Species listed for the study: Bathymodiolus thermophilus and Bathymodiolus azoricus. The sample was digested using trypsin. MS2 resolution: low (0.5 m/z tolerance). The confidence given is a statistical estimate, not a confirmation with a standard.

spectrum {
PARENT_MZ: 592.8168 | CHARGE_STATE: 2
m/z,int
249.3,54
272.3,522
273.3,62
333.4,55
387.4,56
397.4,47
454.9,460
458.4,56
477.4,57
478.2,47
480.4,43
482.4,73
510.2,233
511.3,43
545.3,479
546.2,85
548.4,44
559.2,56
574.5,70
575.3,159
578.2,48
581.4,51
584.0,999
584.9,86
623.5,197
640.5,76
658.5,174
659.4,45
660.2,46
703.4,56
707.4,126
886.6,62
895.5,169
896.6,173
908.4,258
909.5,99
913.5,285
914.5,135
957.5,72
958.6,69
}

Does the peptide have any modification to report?
No modification to report.

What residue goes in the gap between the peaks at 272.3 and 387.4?
Gap of 115.1 observed, consistent with residue mass 115.0 for aspartate (D).

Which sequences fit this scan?
1. QVADLISADPR	0.99

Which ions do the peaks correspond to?
584.0 (prec-H2O++); 272.3 (y_2); 545.3 (y_5); 913.5 (b_9); 623.5 (b_6-NH3); 658.5 (y_6); 896.6 (b_9-NH3); 895.5 (b_9-H2O); 914.5 (b_9 iso1); 546.2 (y_5 iso1); 957.5 (y_9); 886.6 (y_8); 387.4 (y_3); 458.4 (y_4); 659.4 (y_6 iso1)

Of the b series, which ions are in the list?
b9.

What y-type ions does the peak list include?
y2, y3, y4, y5, y6, y8 and y9.